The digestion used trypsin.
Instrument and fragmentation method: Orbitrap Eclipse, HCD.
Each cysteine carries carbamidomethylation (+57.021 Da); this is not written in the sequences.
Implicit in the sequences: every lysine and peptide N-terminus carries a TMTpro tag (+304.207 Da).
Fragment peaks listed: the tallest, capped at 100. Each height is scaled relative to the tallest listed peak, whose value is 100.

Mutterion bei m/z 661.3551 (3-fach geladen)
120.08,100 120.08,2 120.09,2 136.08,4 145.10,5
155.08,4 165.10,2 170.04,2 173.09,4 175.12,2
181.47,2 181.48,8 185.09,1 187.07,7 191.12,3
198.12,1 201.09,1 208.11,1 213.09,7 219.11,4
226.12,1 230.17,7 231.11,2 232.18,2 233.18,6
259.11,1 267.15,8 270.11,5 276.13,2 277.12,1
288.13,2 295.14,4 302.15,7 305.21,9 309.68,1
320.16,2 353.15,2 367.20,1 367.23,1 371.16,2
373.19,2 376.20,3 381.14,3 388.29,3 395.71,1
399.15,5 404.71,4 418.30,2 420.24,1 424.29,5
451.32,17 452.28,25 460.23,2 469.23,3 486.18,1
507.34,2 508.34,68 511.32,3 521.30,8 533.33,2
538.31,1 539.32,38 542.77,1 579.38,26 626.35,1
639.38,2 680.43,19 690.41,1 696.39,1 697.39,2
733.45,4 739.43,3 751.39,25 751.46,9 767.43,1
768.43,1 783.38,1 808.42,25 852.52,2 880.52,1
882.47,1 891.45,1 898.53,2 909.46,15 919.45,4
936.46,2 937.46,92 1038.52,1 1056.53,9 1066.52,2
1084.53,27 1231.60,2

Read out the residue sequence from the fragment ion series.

In neutral form, the 3+ precursor at m/z 661.3551 has a mass of 1981.043 Da.

y ladder as read from the C-terminus, with water plus a proton (19.018) as the base:
y1 451.32: +432.30 = K(+304.21)
y2 508.34: +57.02 = G
y3 579.38: +71.04 = A
y4 680.43: +101.05 = T
y5 751.46: +71.03 = A
y6 898.53: +147.07 = F
Intact peptide (MH+) less the final y ion: 1083.52 = a gap of unknown composition

b ladder, starting at 1.007 for a proton, read from the N-terminus:
b1 452.28: +451.27 = F with the terminal +304.21
b2 539.32: +87.04 = S
b4 751.39: +212.07 = tentatively D + P, order unknown
b5 808.42: +57.03 = G
b6 937.46: +129.04 = E
b7 1084.53: +147.07 = F
b8 1231.60: +147.07 = F

From these steps alone: FS[212.07]GEFFATAGK.

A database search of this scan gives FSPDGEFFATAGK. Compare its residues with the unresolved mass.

212.07: PD, 212.080 by calculation
Total: 1981.044 Da calculated, 1981.043 Da from the precursor.

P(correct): 99%
Interpreted peaks:
120.08  F immonium
145.10  int(AT-CO)
155.08  int(AT-H2O)
173.09  int(AT)
185.09  int(SP)
187.07  int(GE)
191.12  int(FA-CO)
213.09  int(PD)
219.11  int(FA)
259.11  int(EF-H2O)
267.15  int(FF-CO)
270.11  int(PDG)
277.12  int(EF)
295.14  int(FF)
302.15  int(FAT-H2O)
305.21  tag ion
320.16  int(FAT)
367.23  y5-H2O++
399.15  int(PDGE)
424.29  a1+
451.32  y1+
452.28  b1+
508.34  y2+
511.32  a2+
521.30  b2-H2O+
539.32  b2+
579.38  y3+
680.43  y4+
733.45  y5-H2O+
751.39  b4+
751.46  y5+
808.42  b5+
880.52  y6-H2O+
898.53  y6+
909.46  a6+
919.45  b6-H2O+
937.46  b6+
1056.53  a7+
1066.52  b7-H2O+
1084.53  b7+
1231.60  b8+